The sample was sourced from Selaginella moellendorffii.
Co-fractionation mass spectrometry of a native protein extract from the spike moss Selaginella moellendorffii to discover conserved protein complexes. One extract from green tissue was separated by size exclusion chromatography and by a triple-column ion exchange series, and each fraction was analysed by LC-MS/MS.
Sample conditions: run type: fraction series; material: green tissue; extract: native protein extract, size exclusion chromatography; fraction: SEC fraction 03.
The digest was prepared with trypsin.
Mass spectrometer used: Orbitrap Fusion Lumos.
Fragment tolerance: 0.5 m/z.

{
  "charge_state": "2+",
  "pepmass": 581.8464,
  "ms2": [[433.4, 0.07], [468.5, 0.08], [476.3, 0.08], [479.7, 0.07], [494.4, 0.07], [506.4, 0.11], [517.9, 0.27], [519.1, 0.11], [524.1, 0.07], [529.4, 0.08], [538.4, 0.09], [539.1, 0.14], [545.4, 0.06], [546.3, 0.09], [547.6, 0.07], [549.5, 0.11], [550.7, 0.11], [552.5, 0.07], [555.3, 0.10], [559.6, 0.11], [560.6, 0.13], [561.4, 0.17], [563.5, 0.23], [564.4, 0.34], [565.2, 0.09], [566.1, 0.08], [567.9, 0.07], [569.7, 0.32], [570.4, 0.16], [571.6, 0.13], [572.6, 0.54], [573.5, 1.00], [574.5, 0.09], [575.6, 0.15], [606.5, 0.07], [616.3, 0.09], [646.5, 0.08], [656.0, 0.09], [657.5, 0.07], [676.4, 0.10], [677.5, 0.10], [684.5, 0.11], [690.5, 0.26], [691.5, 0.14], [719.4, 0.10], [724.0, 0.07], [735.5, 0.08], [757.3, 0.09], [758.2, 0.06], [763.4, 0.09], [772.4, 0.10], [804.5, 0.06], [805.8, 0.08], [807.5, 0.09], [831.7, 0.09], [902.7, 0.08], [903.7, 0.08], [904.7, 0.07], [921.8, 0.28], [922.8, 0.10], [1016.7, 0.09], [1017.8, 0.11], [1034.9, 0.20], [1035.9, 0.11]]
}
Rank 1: KLSVNDFVLK
P(correct): 98%
Not ruled out: -
Elemental formula: C54H91N13O15
Neutral mass: 1161.678 Da
Peak annotations:
572.6 precursor-H2O²⁺
921.8 y8
1034.9 y9
506.4 y4
1017.8 y9-NH3
1035.9 y9 iso1
922.8 y8 iso1
1016.7 b9
735.5 y6
657.5 b6
804.5 b7